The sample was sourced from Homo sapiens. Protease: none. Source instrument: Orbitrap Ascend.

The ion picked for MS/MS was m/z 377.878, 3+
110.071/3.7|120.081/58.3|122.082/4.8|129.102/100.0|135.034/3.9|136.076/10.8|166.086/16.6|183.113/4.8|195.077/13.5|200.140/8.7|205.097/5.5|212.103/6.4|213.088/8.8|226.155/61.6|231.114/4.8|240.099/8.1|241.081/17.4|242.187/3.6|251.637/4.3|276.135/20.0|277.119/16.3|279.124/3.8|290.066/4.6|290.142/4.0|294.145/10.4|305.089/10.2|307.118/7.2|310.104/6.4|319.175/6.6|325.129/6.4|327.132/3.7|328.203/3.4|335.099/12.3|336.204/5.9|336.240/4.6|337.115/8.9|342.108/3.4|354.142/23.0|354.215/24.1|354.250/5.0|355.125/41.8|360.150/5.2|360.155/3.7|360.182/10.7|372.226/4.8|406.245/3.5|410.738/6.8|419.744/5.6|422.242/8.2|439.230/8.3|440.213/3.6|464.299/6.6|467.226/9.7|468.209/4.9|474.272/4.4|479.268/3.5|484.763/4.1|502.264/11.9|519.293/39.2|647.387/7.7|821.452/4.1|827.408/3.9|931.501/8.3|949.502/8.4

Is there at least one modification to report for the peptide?
No modification to report.

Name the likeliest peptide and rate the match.
QENLKPKQF
Assignment confidence: high

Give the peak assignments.
immonium F = 120.081, y1 = 166.086, int. KP = 226.155, b2-H2O = 240.099, b2-NH3 = 241.081, int. LK = 242.187, y4-NH3++ = 251.637, y2-H2O = 276.135, y2-NH3 = 277.119, y2 = 294.145, b3-H2O = 354.142, int. PKQ = 354.215, int. KPK = 354.250, b3-NH3 = 355.125, y6-NH3++ = 372.226, b7-H2O++ = 410.738, b7++ = 419.744, y3 = 422.242, b4-H2O = 467.226, b4-NH3 = 468.209, y4-NH3 = 502.264, y4 = 519.293, y5 = 647.387, b7-NH3 = 821.452